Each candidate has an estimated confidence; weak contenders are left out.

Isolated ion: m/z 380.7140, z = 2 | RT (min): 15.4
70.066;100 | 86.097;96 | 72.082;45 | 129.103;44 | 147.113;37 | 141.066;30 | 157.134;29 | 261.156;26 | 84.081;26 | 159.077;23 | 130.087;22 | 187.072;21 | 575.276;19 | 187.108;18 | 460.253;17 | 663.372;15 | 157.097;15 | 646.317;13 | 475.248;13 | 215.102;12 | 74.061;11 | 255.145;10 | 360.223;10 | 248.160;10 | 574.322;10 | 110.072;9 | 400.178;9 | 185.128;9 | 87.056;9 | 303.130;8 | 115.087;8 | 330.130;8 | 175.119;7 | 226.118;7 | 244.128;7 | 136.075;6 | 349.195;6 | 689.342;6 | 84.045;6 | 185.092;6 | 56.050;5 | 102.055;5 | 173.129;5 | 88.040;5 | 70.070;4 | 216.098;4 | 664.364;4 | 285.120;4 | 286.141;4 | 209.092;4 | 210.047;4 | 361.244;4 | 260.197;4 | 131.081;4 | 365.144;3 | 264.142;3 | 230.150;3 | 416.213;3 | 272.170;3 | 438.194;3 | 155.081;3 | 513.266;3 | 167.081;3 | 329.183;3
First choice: PSTNLTK - 98%
Chemical formula: C32H57N9O12
Precursor mass error: +1.0 ppm
Bond coverage: 6 of 6
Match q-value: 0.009
From protein: GST N-terminal domain-containing protein (faxc-1, Q9NA74)
Measured neutral mass: 759.413 Da
Assigned peaks: 147.11 -> y1, 248.16 -> y2, 361.24 -> y3, 663.37 -> y6, 185.09 -> b2, 286.14 -> b3, 400.18 -> b4, 513.27 -> b5, 129.10 -> y1-H2O, 130.09 -> y1-NH3, 230.15 -> y2-H2O, 167.08 -> b2-H2O, 157.10 -> a2, 285.12 -> int(STN-H2O), 303.13 -> int(STN), 329.18 -> int(TNL), 416.21 -> int(STNL), 70.07 -> imm(P), 74.06 -> imm(T), 84.08 -> imm(K-NH3), 86.10 -> imm(L/I), 87.06 -> imm(N)

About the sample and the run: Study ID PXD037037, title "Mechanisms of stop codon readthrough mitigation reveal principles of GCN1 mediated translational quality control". Species in the dataset: Caenorhabditis elegans and Homo sapiens. Protein cleavage by trypsin. MS/MS on Q Exactive HF, fragmentation by HCD.